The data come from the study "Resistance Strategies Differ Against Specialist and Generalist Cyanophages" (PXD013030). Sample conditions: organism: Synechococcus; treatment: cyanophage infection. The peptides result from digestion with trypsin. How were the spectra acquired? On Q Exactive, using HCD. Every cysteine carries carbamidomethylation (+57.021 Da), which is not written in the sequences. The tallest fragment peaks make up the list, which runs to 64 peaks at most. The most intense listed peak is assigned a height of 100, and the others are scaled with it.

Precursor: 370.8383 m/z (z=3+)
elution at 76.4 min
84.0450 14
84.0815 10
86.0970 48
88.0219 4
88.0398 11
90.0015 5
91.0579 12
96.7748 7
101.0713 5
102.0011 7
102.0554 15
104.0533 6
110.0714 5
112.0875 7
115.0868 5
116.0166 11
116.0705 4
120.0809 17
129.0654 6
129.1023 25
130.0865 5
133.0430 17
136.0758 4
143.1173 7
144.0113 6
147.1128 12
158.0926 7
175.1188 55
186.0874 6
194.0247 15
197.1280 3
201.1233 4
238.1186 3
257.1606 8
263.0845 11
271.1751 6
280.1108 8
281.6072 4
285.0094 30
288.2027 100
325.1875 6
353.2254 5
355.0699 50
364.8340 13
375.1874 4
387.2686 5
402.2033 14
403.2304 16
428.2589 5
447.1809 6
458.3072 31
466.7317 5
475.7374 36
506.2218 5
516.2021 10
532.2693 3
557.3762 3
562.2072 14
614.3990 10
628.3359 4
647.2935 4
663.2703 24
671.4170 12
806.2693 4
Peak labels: {"175.1188": "y1+", "288.2027": "y2+", "403.2304": "y3+", "532.2693": "y4+", "647.2935": "y5+", "402.2033": "y6++", "475.7374": "y7++", "158.0926": "y1-NH3+", "271.1751": "y2-NH3+", "466.7317": "y7-H2O++", "447.1809": "b3-NH3+", "562.2072": "b4-NH3+", "281.6072": "b4-NH3++", "806.2693": "b6-NH3+", "133.0430": "a1+", "280.1108": "a2+", "364.8340": "prec-H2O+++", "516.2021": "RDED internal", "84.0450": "imm. E-H2O", "86.0970": "imm. L/I", "88.0398": "imm. D", "102.0554": "imm. E", "112.0875": "imm. R-NH3", "120.0809": "imm. F"}
Suggested sequence: CFRDEDLR
ID confidence: 99%
Modifications: only the fixed ones; Calculated monoisotopic mass: 1109.4924 Da; Precursor mass error: +0.6 ppm; Explained intensity: 52%; Backbone bonds with an ion: 7 of 7; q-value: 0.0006; Measured neutral mass: 1109.493 Da; Order not fixed by the main ion series: none